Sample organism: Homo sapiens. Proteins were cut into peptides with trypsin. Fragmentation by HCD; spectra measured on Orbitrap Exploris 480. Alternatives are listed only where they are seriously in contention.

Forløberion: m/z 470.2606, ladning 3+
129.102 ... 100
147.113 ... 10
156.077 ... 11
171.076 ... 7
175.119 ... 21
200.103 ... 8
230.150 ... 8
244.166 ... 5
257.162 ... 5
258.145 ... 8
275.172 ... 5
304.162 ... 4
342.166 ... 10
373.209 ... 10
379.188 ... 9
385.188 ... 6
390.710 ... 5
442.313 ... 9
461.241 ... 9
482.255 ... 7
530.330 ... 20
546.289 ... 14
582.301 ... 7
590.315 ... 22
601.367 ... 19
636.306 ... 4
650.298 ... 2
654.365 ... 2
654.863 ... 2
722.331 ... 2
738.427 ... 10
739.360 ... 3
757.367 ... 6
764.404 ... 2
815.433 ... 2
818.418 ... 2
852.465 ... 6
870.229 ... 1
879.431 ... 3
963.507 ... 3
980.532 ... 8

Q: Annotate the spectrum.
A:
- y1, 175.119
- y2, 304.162
- y4, 530.330
- y5, 601.367
- y6, 738.427
- y7, 852.465
- y8, 980.532
- y10++, 590.315
- y11++, 654.365
- b2, 230.150
- y8-NH3, 963.507
- y8-NH3++, 482.255
- y9-NH3++, 546.289
- y11++ 13C, 654.863

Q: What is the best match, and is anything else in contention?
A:
1. TKAQQNHALLER, confident, 99%

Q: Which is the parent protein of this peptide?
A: DNA-directed RNA polymerase III subunit RPC5 (POLR3E, Q9NVU0), residues 466 to 477.